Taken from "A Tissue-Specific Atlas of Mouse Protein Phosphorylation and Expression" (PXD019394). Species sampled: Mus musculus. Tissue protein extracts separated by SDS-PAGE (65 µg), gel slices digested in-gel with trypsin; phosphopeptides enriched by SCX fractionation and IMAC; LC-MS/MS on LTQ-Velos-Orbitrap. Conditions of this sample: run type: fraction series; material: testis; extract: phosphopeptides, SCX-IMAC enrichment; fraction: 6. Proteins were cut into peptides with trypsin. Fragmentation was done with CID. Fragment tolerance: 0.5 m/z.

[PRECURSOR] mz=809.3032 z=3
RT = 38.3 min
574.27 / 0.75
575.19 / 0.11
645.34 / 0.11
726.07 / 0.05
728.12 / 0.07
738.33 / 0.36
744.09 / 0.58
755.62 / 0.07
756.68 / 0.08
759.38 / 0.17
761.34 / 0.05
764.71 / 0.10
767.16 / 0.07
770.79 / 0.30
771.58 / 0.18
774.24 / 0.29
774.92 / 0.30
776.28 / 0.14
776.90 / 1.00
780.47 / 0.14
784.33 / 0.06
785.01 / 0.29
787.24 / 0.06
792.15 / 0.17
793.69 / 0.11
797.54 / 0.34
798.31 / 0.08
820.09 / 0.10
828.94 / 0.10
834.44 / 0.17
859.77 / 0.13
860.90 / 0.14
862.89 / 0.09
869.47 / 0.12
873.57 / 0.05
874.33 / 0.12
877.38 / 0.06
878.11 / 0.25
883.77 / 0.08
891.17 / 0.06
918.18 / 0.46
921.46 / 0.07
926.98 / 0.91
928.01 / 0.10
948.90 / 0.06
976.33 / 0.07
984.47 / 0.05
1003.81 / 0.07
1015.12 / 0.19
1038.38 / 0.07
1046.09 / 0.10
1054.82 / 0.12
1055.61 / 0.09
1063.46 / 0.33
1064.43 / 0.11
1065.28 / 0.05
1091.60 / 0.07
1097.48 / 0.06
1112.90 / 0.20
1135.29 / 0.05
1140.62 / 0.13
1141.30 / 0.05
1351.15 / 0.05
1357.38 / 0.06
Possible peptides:
1. NSVC(cam)LERDS(ph)S(ph)DEDNAPGSWK - 0.70
2. NS(ph)VC(cam)LERDSS(ph)DEDNAPGSWK - 0.20
3. NS(ph)VC(cam)LERDS(ph)SDEDNAPGSWK - 0.10
The site of the modification is ambiguous.
Source protein: Flap endonuclease GEN homolog 1 (Gen1, Q8BMI4); Residues: 786-805; Taxon: Mus musculus
Labelled peaks (top candidate):
ion	m/z
y6	645.34
y7	759.38
y8	874.33
y13++	784.33
y17++	1063.46
y18++	1112.90
b9	1141.30
b13++	834.44
b17++	1003.81
b19++	1140.62
b12-H3PO4++	728.12
b18-H2O++	1038.38
b19-H3PO4++	1091.60
y5 or b5	574.27
b15-H3PO4++ or y15-H3PO4++	878.11
y15++ or b15++	926.98
p-H3PO4+++	776.90